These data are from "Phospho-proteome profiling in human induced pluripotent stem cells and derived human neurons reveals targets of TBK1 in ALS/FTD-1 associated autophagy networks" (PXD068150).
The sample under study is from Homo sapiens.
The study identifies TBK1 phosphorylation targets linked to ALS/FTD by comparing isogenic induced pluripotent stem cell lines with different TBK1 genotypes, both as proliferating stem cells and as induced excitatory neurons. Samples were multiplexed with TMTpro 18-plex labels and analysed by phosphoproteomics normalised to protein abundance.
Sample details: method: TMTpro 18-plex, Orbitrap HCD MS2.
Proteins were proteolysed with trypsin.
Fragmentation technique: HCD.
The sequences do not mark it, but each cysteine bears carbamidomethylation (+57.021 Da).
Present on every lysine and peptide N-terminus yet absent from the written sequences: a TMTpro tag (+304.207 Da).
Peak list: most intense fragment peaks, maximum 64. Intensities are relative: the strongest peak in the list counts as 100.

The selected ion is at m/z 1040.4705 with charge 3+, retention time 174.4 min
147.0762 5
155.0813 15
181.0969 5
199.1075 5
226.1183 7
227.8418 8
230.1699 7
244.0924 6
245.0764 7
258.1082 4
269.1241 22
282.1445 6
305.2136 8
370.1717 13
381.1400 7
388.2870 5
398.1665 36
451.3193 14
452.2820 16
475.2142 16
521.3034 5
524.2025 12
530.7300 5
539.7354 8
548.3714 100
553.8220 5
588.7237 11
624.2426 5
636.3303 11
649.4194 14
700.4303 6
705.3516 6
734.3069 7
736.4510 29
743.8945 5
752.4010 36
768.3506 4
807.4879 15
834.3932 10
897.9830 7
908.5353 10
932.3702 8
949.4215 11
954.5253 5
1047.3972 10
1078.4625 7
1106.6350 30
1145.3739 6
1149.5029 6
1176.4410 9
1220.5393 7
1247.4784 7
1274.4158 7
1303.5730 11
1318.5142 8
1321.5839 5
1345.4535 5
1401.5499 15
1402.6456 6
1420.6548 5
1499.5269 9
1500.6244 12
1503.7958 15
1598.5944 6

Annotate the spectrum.
548.3714 is y2, 752.4010 is y12^2+, 398.1665 is internal-PGNE, 1106.6350 is y8, 736.4510 is y4, 269.1241 is internal-PGN, 452.2820 is b1, 807.4879 is y5, 1503.7958 is y12, 155.0813 is internal-PG, 649.4194 is y3, 451.3193 is y1, 636.3303 is b3-H3PO4, 1047.3972 is b6-H3PO4, 908.5353 is y6, 1176.4410 is b7-H3PO4, 1499.5269 is b10-H2O, 932.3702 is b5-H3PO4, 305.2136 is whole tag, 1318.5142 is b9-H3PO4, 734.3069 is b3, 245.0764 is internal-ED, 1247.4784 is b8-H3PO4, 1274.4158 is b7, 1598.5944 is b11-H2O, 1145.3739 is b6, 244.0924 is internal-NE, 521.3034 is b2-H3PO4, 199.1075 is internal-PT, 553.8220 is y8^2+, 1345.4535 is b8, 181.0969 is internal-PT-H2O, 743.8945 is y12-NH3^2+

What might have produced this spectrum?
FS[Phospho]DS[Phospho]EDEAATVPGNEPTTASTPK
How sure: 0.99

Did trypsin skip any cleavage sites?
There are none.

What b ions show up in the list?
b1, b3, b6, b7 and b8.

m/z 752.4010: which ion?
m/z 752.4010 is assigned as y12^2+, that is, the last 12 residues (PGNEPTTASTPK), charge 2+.